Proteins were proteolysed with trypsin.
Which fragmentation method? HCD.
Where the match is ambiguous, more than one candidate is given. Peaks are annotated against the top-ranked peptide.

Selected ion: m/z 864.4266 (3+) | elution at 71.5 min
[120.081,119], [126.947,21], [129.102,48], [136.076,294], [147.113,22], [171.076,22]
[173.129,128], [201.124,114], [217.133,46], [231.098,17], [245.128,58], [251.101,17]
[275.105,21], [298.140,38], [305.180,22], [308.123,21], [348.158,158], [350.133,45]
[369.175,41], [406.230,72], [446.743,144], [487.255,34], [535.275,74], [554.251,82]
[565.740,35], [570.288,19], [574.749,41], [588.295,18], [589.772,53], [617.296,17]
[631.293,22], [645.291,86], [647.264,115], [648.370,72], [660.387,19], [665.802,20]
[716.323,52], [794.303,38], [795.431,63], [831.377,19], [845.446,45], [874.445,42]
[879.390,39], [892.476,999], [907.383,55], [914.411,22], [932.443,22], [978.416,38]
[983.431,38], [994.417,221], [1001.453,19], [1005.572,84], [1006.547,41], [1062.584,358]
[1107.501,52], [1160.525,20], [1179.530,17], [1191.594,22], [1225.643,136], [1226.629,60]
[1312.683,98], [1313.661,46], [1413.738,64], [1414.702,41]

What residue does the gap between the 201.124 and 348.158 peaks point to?
The spacing comes out at 147.034. That corresponds to methionine (M) with oxidation, residue mass 147.035.

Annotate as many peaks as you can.
ion	m/z
Imm-F	120.081
y_1-H2O	129.102
Imm-Y	136.076
y_1	147.113
a_2	173.129
b_2	201.124
int. PF-CO	217.133
int. ET	231.098
int. PF	245.128
int. SY	251.101
int. PAE	298.140
y_3	305.180
int. SYG	308.123
b_3	348.158
int. AYD	350.133
int. PAEA	369.175
y_4	406.230
y_8²⁺	446.743
int. PFIE	487.255
y_5	535.275
a_6	617.296
b_6	645.291
int. PAEAYD	647.264
b_7	716.323
y_7	795.431
b_8	879.390
y_8	892.476
b_9	994.417
y_9	1005.572
y_10	1062.584
b_10	1107.501
b_11-H2O	1160.525
y_11	1225.643
y_12	1312.683
y_13	1413.738

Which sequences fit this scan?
{"TVM[Oxidation]PAEAYDLATSYGIPFIETSAK": "near certain"}

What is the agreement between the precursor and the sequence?
The error is +2.6 ppm, given a calculated m/z of 864.4244.